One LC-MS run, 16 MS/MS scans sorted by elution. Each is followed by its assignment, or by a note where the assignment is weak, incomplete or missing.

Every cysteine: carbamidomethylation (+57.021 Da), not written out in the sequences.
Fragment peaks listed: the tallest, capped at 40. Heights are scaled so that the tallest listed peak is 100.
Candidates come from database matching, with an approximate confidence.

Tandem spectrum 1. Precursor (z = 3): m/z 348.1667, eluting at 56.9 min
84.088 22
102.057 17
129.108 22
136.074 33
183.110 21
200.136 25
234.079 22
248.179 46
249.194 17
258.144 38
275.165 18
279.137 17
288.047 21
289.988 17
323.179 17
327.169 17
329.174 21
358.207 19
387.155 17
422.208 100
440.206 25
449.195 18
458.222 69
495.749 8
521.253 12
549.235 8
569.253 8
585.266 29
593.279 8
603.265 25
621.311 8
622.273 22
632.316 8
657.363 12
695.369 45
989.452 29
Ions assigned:
y3 +M(ox)QK: 422.21
y4 +Y: 585.27
b2 +KA: 200.14
b4 +EE: 458.22
y2-NH3: 258.14
y3-CH4SO: 358.21
y7-NH3++: 449.20
b2-NH3: 183.11
b4-H2O: 440.21
imm(Y): 136.07
Sequence: KAEEYM(ox)QK - 0.75; another sequence or form - 0.25

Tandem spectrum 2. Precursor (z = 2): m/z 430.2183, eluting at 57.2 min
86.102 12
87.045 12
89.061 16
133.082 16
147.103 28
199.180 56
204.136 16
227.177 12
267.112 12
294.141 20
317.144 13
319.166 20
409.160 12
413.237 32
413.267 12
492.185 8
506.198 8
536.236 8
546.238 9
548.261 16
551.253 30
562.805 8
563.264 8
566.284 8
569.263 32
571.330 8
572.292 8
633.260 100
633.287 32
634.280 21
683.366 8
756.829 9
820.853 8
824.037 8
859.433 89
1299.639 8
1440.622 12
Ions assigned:
y4: 546.24
y5 +S: 633.26
b2 +LI: 227.18
b5 +SHD: 566.28
a2: 199.18
precursor: 859.43
Sequence: LISHDM(ox)K - 0.85; another sequence or form - 0.15

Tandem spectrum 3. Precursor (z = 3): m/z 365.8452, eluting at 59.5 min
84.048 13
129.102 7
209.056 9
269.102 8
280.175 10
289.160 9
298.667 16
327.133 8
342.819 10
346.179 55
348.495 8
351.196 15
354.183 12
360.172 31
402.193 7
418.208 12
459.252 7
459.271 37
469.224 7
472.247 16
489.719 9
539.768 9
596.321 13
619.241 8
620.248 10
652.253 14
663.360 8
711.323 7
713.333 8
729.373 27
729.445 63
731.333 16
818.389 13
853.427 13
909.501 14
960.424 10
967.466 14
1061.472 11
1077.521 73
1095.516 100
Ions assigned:
y2 +NR: 289.16
y3 +G: 346.18
y4 +I: 459.27
y5 +H: 596.32
y5++: 298.67
y7 +EQ: 853.43
y8 +N: 967.47
y6-NH3++: 354.18
y7-H2O++: 418.21
b5-NH3: 620.25
precursor-NH3+++: 360.17
Sequence: QNEQHIGNR - 0.99

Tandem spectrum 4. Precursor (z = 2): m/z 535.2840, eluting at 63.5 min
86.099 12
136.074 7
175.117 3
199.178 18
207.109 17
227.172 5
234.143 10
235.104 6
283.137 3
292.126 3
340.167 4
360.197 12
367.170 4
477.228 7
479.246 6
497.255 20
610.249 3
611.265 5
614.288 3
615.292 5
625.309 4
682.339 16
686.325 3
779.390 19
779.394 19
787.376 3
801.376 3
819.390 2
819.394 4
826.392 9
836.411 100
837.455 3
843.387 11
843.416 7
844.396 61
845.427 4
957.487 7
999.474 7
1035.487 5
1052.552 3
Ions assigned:
y2 +SK: 234.14
y4 +QD: 477.23
y5 +H: 614.29
y8 +GTA: 843.39
b2 +II: 227.17
b8: 836.41
b8-NH3: 819.39
a2: 199.18
int. GTAH: 367.17
imm(L/I): 86.10
Sequence: IIGTAHQDSK - 0.90

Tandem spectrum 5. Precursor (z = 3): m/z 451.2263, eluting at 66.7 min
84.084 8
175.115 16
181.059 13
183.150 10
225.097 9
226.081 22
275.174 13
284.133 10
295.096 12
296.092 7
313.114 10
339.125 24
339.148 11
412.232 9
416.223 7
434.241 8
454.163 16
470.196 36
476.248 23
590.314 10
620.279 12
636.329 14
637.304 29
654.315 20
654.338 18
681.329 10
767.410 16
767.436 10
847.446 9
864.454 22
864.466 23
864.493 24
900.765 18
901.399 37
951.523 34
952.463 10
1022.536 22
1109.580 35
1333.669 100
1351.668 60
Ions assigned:
y2 +QK: 275.17
y3 +H: 412.23
y5 +QN: 654.34
y6 +I: 767.41
y7 +P: 864.47
y8++ +S: 476.25
y9 +A: 1022.54
y10 +S: 1109.58
y5-NH3: 637.30
y7-NH3: 847.45
b2-H2O: 225.10
b2-NH3: 226.08
b3-NH3: 313.11
b5-H2O: 470.20
b7-NH3: 681.33
precursor: 1351.67
Sequence: QNSASPIQNHQK - 0.99

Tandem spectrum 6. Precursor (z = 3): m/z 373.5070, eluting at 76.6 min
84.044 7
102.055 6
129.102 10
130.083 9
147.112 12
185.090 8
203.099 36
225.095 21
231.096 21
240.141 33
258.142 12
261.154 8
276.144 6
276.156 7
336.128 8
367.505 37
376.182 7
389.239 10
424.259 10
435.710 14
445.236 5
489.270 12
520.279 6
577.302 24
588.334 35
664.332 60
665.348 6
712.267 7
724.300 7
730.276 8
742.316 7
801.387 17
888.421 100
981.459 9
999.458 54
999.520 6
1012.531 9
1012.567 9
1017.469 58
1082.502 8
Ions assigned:
y1 +K: 147.11
y2 +E: 276.16
y3 +L: 389.24
y4 +M: 520.28
y5 +G: 577.30
y6 +S: 664.33
y7 +H: 801.39
y8 +S: 888.42
y9 +E: 1017.47
b2 +TE: 231.10
b7: 730.28
y1-H2O: 129.10
y2-H2O: 258.14
y8-H2O++: 435.71
y9-H2O: 999.46
b7-H2O: 712.27
a2: 203.10
precursor-H2O+++: 367.51
imm(E-H2O): 84.04
imm(E): 102.06
Sequence: TESHSGMLEK - 0.50; TESHSGMIEK - 0.50
The I/L forms fit the peaks equally well.

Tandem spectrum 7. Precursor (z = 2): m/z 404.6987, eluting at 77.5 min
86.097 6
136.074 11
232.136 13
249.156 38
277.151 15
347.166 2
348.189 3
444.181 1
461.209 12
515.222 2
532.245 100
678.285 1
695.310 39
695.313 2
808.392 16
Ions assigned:
y2 +GR: 232.14
y3 +D: 347.17
y4 +N: 461.21
y5 +A: 532.25
y6 +Y: 695.31
b2 +LY: 277.15
b3 +A: 348.19
y4-NH3: 444.18
y5-NH3: 515.22
y6-NH3: 678.29
a2: 249.16
precursor: 808.39
imm(L/I): 86.10
imm(Y): 136.07
Sequence: LYANDGR - 0.99

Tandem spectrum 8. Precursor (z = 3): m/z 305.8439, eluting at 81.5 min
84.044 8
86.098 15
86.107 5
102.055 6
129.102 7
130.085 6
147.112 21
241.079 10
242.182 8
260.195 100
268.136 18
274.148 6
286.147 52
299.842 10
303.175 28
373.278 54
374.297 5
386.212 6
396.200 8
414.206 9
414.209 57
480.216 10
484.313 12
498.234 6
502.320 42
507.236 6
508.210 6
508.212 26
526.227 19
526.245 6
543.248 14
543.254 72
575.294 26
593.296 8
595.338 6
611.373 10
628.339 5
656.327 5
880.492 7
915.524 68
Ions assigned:
y1 +K: 147.11
y2 +L: 260.20
y3 +I: 373.28
y4 +E: 502.32
b2 +RE: 286.15
b3 +Q: 414.21
b4 +E: 543.25
b5 +I: 656.33
y1-H2O: 129.10
y1-NH3: 130.09
y4-H2O: 484.31
b2-H2O: 268.14
b3-H2O: 396.20
b4-NH3: 526.23
a3: 386.21
a5: 628.34
precursor-H2O+++: 299.84
precursor: 915.52
imm(E-H2O): 84.04
imm(L/I): 86.10
imm(E): 102.06
Sequence: REQEILK - 0.99

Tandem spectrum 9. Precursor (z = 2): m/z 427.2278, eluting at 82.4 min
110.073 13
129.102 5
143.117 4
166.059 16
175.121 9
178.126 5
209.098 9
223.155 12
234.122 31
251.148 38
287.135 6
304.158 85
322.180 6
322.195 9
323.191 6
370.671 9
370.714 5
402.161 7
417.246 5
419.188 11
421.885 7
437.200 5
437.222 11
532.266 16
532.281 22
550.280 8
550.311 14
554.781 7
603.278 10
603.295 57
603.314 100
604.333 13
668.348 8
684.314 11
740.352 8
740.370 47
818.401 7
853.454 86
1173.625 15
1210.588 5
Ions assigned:
y1 +R: 175.12
y2 +E: 304.16
y3 +D: 419.19
y4 +I: 532.27
y5 +A: 603.31
y6 +H: 740.37
b2 +IH: 251.15
y2-NH3: 287.14
y3-NH3: 402.16
b5-H2O: 532.28
a2: 223.16
precursor: 853.45
imm(H): 110.07
Sequence: IHAIDER - 0.99

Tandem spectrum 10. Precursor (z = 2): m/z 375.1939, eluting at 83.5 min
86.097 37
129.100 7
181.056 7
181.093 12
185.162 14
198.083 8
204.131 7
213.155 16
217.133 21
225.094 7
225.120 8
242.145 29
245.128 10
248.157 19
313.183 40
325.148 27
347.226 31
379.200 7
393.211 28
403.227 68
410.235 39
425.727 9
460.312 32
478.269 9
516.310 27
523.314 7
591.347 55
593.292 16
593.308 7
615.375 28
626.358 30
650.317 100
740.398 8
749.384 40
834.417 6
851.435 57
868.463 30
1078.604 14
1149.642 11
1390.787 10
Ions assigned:
y2 +TK: 248.16
y3 +M: 379.20
y4 +V: 478.27
y5 +D: 593.29
y6 +G: 650.32
a2: 129.10
precursor: 749.38
Sequence: VGDVMTK - 0.99

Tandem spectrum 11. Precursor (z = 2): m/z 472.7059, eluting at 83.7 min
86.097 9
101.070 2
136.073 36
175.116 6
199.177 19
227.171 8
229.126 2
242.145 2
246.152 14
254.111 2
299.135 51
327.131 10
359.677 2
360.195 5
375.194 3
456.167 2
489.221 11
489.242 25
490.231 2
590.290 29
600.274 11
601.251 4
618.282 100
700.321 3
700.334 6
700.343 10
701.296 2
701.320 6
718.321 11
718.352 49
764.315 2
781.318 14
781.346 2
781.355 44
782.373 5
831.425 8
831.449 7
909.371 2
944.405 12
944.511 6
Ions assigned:
y1 +R: 175.12
y2 +A: 246.15
y3 +E: 375.19
y4 +N: 489.24
y5 +E: 618.28
y6 +Y: 781.35
b2 +YY: 327.13
b3 +E: 456.17
y2-NH3: 229.13
y5-H2O: 600.27
y5-NH3: 601.25
y6-NH3: 764.32
a2: 299.14
precursor: 944.41
imm(Y): 136.07
Sequence: YYENEAR - 0.99

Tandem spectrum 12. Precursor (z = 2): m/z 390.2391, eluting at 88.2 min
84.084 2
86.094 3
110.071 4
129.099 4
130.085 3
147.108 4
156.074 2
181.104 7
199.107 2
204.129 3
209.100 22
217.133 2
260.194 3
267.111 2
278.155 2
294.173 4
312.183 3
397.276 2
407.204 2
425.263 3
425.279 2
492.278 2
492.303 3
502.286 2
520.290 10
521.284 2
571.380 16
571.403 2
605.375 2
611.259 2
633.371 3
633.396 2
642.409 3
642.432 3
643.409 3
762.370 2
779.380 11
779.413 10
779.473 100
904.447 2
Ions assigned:
y2 +LK: 260.19
y5 +PTI: 571.38
y6 +A: 642.41
b2 +HA: 209.10
b4 +PT: 407.20
b5 +I: 520.29
b6 +L: 633.37
y1-NH3: 130.09
b5-H2O: 502.29
a6: 605.38
precursor: 779.47
imm(L/I): 86.09
imm(H): 110.07
Sequence: HAPTILK - 0.98

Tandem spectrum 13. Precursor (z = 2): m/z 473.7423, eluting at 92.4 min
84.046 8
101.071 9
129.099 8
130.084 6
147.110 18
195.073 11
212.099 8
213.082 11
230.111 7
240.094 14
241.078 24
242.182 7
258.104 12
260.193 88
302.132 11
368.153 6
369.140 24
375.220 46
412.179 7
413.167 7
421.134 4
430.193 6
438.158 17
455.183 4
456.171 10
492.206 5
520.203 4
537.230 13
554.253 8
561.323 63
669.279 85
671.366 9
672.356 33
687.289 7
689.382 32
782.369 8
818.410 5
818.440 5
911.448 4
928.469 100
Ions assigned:
y1 +K: 147.11
y2 +I: 260.19
y3 +D: 375.22
y5 +SV: 561.32
y6 +Q: 689.38
y7 +E: 818.44
b2 +QE: 258.10
b6: 687.29
y1-NH3: 130.08
y6-H2O: 671.37
y6-NH3: 672.36
b2-H2O: 240.09
b2-NH3: 241.08
b3-H2O: 368.15
b3-NH3: 369.14
b4-H2O: 455.18
b4-NH3: 456.17
b5-H2O: 554.25
b6-H2O: 669.28
b7-H2O: 782.37
a1: 101.07
a2: 230.11
int. SVD: 302.13
int. QSVD: 430.19
Sequence: QEQSVDIK - 0.99

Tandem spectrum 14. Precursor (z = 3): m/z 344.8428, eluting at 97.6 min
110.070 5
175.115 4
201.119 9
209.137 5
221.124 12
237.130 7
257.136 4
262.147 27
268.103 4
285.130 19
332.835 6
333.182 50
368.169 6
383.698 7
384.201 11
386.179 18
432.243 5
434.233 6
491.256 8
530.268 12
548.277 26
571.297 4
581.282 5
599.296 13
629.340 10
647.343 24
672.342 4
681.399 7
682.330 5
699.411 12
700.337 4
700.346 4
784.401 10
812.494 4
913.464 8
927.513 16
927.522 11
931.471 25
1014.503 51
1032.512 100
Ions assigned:
y1 +R: 175.12
y2 +S: 262.15
y3 +A: 333.18
y4 +T: 434.23
y5 +G: 491.26
y6 +G: 548.28
y7 +V: 647.34
y8 +H: 784.40
y9 +F: 931.47
b3 +TFH: 386.18
b6 +VGG: 599.30
b7 +T: 700.34
y5-H2O++: 237.13
y6-H2O: 530.27
y7-H2O: 629.34
y8-H2O++: 383.70
y9-H2O: 913.46
b3-H2O: 368.17
b6-H2O: 581.28
b7-H2O: 682.33
a2: 221.12
a6: 571.30
a7: 672.34
precursor: 1032.51
int. FH-CO: 257.14
int. FH: 285.13
int. FHV: 384.20
imm(H): 110.07
Sequence: TFHVGGTASR - 0.99

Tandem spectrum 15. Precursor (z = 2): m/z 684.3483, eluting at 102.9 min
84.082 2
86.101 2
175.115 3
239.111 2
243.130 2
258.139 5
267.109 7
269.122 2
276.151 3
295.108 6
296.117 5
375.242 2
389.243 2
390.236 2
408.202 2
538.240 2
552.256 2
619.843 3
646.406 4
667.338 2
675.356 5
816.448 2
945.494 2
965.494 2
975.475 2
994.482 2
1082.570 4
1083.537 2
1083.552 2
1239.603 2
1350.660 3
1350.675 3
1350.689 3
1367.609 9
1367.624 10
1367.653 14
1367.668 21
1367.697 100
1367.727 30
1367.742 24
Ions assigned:
y3 +ISR: 375.24
y7: 816.45
y8 +E: 945.49
y9 +H: 1082.57
y10++ +R: 619.84
b4: 552.26
b2-NH3: 269.12
b8-H2O: 975.48
precursor-H2O++: 675.36
Sequence: ERHEQIAEISR - 0.90

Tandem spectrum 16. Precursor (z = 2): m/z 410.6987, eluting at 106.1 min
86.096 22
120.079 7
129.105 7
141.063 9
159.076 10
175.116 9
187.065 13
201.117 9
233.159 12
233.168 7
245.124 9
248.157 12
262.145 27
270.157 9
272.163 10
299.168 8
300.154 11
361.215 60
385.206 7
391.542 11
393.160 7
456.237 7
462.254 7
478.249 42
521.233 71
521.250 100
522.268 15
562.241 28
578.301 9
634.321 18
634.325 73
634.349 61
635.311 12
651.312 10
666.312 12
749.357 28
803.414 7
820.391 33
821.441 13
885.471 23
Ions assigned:
y1 +R: 175.12
y2 +S: 262.15
y3 +V: 361.22
y4 +C: 521.25
y5 +L: 634.33
y6 +D: 749.36
b3 +ADL: 300.15
y2-NH3: 245.12
a2: 159.08
a3: 272.16
precursor: 820.39
imm(L/I): 86.10
Sequence: ADLCVSR - 0.99

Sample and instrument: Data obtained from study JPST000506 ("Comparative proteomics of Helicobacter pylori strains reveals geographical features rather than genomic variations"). Conditions of this sample: organism: Helicobacter pylori. The proteins underwent trypsin digestion.